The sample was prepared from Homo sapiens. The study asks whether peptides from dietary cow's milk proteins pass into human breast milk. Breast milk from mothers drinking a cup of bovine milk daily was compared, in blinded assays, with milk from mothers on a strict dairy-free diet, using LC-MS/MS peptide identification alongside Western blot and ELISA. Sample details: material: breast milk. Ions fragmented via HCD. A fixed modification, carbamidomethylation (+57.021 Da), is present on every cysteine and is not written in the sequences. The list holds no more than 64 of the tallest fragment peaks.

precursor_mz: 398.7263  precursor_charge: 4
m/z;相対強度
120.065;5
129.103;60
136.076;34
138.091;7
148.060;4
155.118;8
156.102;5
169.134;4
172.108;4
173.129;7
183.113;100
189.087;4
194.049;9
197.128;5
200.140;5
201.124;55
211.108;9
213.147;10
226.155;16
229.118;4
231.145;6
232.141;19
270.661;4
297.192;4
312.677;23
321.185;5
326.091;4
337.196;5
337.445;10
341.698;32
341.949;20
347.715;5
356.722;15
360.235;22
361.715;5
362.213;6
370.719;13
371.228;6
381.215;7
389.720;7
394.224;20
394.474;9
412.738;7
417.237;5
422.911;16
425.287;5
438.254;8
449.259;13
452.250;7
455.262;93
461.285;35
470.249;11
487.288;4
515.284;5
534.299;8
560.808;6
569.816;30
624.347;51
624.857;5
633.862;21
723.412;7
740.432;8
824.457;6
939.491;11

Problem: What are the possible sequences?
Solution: EVPKAKDTVYTKGR (confident)

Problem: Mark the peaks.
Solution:
immonium Y 136.08
int. VP-CO 169.13
y3-NH3^2 172.11
int. VP 197.13
int. KA 200.14
a2 201.12
b2-H2O 211.11
int. PK 226.16
b2 229.12
y4^2 231.15
y2 232.14
int. PKA 297.19
y5^2 312.68
y12^4 341.70
y12^4 isotope 341.95
y3 360.24
y6^2 362.21
parent-H2O^4 394.22
parent-NH3^4 394.47
y7^2 412.74
y11^3 422.91
int. PKAK 425.29
y12^3 455.26
y4 461.29
y8^2 470.25
y9^2 534.30
y10-H2O^2 560.81
y10^2 569.82
y5 624.35
y11-H2O^2 624.86
y11^2 633.86
y6 723.41
y7 824.46
y8 939.49